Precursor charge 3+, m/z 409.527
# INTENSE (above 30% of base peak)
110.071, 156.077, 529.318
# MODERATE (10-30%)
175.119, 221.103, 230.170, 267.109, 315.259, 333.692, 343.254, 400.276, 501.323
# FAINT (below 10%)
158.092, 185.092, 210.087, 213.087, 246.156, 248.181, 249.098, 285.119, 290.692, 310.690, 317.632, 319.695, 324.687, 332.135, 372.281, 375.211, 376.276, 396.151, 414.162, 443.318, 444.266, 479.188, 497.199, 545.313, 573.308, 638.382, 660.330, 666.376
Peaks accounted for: 110.071 = imm(H), 529.318 = b3, 156.077 = y1, 501.323 = a3, 400.276 = b2, 230.170 = intact tag, 333.692 = b4^2, 267.109 = y2-H2O, 343.254 = b1, 315.259 = a1, 497.199 = y4-CH4SO, 285.119 = y2, 396.151 = y3-H2O, 666.376 = b4, 414.162 = y3, 324.687 = b4-H2O^2, 638.382 = a4, 372.281 = a2
Suggested sequence: (tmt)-IGEHM(ox)EEH [0.99]
Elemental formula: C48[13C]4H80N13[15N]O18S | Monoisotopic mass: 1225.5600 Da | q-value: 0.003 | Specificity: one end was not made by the enzyme

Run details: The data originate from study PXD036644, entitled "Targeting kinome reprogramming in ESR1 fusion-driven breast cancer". The study covers Homo sapiens and Mus musculus. The sample: material: patient-derived xenograft tumor; clinical group: ER-positive breast cancer; fraction: 05. Proteolytic enzyme: trypsin. Instrument: LTQ Orbitrap (fragmentation by HCD).